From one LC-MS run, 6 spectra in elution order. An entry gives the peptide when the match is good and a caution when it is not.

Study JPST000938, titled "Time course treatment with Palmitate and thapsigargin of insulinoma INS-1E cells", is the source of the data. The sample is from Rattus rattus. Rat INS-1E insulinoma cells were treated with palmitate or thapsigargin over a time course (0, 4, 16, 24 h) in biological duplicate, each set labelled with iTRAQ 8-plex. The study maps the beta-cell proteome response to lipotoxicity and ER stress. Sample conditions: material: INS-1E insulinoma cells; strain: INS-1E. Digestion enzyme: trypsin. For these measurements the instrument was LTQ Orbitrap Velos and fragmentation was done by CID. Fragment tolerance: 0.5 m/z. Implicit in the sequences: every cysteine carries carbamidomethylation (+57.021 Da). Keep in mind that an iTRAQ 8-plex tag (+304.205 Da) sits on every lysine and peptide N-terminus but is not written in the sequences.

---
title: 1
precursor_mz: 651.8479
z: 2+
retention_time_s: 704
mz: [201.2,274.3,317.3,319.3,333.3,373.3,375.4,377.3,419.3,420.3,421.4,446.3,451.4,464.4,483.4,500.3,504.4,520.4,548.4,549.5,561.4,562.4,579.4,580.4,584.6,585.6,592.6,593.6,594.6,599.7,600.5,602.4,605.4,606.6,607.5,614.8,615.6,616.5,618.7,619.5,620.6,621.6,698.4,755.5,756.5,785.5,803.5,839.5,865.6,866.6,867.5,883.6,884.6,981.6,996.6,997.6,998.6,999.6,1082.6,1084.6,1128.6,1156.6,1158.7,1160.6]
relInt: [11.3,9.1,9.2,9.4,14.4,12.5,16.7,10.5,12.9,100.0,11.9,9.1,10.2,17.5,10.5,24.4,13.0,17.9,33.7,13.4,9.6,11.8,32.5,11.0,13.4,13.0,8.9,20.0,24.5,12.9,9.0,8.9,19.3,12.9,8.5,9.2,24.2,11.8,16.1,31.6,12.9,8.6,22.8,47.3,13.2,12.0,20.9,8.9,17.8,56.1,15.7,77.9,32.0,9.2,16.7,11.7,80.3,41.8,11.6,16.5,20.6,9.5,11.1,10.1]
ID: DQGPTPVER
P(correct): 80%
Explained peaks:
mz,ion
420.3,b1
421.4,b1 M+1
500.3,y4
520.4,a2
548.4,b2
549.5,b2 M+1
605.4,b3
698.4,y6
755.5,y7
756.5,y7 M+1
785.5,b5-H2O
803.5,b5
866.6,y8-NH3
867.5,y8-NH3 M+1
883.6,y8
884.6,y8 M+1
981.6,b7-H2O
1128.6,b8

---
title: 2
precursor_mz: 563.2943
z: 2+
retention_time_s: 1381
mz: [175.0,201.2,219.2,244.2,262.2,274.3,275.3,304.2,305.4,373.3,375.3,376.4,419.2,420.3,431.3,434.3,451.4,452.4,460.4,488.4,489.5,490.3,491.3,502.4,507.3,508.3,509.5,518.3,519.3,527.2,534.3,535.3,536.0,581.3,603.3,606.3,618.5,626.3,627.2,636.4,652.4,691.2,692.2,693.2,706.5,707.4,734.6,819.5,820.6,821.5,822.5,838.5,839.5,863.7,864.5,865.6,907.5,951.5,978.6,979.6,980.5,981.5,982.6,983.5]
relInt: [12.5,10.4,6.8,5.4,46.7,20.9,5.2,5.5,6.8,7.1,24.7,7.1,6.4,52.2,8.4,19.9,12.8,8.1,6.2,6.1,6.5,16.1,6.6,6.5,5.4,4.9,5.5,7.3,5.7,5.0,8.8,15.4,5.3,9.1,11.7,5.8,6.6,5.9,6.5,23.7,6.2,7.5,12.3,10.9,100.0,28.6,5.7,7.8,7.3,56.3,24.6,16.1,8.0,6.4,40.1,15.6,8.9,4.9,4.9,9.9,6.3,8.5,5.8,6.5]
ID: DSEAMLR
P(correct): 85%
Explained peaks:
mz,ion
419.2,y3
420.3,b1
490.3,y4
491.3,y4 M+1
507.3,b2
618.5,b3-H2O
636.4,b3
706.5,y6
707.4,b4
838.5,b5
839.5,b5 M+1
951.5,b6

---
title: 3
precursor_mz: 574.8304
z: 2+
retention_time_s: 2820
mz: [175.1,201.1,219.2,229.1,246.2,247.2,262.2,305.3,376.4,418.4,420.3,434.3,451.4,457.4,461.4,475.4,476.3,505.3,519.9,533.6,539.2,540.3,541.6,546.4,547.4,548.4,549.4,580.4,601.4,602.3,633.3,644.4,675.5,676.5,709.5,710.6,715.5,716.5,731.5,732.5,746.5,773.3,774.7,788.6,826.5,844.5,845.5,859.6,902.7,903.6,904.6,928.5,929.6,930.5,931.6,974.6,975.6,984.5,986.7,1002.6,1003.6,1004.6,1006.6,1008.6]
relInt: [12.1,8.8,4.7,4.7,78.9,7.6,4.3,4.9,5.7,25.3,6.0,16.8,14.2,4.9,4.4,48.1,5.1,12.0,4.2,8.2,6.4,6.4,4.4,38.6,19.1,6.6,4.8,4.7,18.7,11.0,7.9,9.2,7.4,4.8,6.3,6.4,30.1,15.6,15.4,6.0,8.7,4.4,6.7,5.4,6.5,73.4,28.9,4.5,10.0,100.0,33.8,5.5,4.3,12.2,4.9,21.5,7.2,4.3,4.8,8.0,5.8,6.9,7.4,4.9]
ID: LEQLDAR
P(correct): 85%
Explained peaks:
mz,ion
175.1,y1
229.1,y2-NH3
246.2,y2
418.4,b1
547.4,b2
548.4,b2 M+1
602.3,y5
675.5,b3
731.5,y6
732.5,y6 M+1
788.6,b4
903.6,b5
904.6,b5 M+1
974.6,b6
975.6,b6 M+1

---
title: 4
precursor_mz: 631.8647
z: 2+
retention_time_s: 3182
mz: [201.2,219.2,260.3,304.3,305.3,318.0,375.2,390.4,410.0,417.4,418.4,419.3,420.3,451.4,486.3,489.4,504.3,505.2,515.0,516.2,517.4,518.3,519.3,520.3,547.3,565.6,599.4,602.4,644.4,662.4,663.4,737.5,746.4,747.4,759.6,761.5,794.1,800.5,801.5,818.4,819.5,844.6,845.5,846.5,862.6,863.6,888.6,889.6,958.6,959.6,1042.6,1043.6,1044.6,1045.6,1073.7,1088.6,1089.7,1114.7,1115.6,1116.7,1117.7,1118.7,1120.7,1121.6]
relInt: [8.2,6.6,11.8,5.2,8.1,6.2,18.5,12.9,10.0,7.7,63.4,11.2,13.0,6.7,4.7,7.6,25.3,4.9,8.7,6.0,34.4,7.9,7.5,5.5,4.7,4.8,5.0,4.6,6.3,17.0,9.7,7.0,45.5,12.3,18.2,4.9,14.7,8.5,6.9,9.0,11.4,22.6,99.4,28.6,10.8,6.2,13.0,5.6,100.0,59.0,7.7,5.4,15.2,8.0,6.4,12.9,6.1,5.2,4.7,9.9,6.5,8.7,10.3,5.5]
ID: none found

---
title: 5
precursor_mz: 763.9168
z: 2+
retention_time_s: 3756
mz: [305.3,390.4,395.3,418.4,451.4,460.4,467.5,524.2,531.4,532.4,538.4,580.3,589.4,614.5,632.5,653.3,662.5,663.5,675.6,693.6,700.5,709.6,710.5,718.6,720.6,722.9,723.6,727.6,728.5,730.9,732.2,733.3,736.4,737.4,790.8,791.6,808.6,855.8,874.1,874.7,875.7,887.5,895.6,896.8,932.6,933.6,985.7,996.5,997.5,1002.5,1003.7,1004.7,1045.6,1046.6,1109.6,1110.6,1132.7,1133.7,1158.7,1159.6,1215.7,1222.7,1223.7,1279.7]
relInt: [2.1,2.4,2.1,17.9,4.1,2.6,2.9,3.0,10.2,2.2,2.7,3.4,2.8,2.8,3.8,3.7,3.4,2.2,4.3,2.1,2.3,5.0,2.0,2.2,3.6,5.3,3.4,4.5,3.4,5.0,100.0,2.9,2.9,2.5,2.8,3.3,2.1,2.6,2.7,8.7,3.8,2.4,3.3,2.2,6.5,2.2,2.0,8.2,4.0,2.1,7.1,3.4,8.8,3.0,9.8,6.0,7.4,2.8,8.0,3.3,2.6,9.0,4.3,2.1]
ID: LMSGSSRSLER
P(correct): 50%
Explained peaks:
mz,ion
390.4,a1
418.4,b1
531.4,b2-H2O
532.4,b2-H2O M+1
693.6,b4
1109.6,y10

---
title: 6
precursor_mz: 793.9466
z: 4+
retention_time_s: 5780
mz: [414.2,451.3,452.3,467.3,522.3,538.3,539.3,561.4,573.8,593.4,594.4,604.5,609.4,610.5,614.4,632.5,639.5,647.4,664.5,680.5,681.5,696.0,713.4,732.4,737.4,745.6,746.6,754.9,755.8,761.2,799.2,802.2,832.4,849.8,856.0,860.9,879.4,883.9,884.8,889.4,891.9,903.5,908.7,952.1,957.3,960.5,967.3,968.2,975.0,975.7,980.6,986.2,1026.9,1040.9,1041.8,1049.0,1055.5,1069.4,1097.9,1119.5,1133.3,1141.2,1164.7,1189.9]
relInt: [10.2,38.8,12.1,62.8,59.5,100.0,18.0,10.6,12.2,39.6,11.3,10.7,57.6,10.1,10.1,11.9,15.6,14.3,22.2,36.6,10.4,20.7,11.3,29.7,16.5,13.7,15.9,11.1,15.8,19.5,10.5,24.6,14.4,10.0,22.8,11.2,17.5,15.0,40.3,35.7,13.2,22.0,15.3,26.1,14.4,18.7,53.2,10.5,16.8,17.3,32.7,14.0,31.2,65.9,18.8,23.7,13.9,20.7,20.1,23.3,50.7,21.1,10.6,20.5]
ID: not identified